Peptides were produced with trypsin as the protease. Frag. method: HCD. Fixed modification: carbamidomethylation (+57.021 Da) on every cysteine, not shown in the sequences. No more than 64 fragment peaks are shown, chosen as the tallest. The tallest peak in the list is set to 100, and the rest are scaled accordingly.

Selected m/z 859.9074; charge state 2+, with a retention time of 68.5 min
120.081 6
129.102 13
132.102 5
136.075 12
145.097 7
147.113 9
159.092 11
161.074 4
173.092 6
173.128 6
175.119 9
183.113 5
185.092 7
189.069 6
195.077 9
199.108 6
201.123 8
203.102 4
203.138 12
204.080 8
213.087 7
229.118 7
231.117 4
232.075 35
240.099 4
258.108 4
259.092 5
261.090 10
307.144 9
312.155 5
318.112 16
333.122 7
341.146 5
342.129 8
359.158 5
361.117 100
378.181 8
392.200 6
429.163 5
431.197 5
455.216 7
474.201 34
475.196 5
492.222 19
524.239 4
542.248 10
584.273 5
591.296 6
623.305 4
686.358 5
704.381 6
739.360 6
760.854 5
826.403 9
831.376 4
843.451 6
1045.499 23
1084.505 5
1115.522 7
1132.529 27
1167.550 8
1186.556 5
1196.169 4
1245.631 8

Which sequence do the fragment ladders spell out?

The neutral mass is 1717.800 Da for the 2+ precursor at m/z 859.9074.

y ions: C-terminus first, starting mass water plus a proton (19.018):
y1 147.113: +128.095 = K
y2 307.144: +160.031 = C(+57.02)
y3 378.181: +71.037 = A
y4 492.222: +114.041 = N
y5 591.296: +99.074 = V
y6 704.381: +113.085 = L/I
y(n) 1045.499: +341.118 = unidentified residues
y(n) 1132.529: +87.030 = S
Step from the final y ion to the whole peptide (MH+): 586.28 = unidentified residues

Series: b; read from: N-terminus; start: a proton (1.007):
b2 232.075: +231.068 = a gap consistent with A + C(+57.02)
b3 361.117: +129.042 = E
b4 474.201: +113.084 = L/I

Between the cleavages of b 474.201 and y 1132.529, by the precursor mass: 113.08 = L/I

Sequence with mass gaps: <231.068>ELLS<341.118>LVNACK. I and L are not distinguished.

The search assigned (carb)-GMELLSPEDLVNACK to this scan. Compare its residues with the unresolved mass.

231.068 Da is (carb)-GM, whose residues add up to 231.068.
341.118 Da is PED, whose residues add up to 341.122.
The whole peptide comes to 1717.802 Da, against 1717.800 measured.

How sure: secure, 99%
Marked peaks: y1-H2O = 129.102; y1 = 147.113; internal LS-CO = 173.128; internal LS-H2O = 183.113; internal SP = 185.092; internal LS = 201.123; a2 = 204.080; internal DL = 229.118; b2 = 232.075; internal ME = 261.090; y2 = 307.144; a3 = 333.122; internal PED = 342.129; b3 = 361.117; y3 = 378.181; internal SPED = 429.163; internal PEDL = 455.216; b4 = 474.201; y4-NH3 = 475.196; y4 = 492.222; y5 = 591.296; y11 2+ = 623.305; y6 = 704.381; y9 = 1045.499; y10 = 1132.529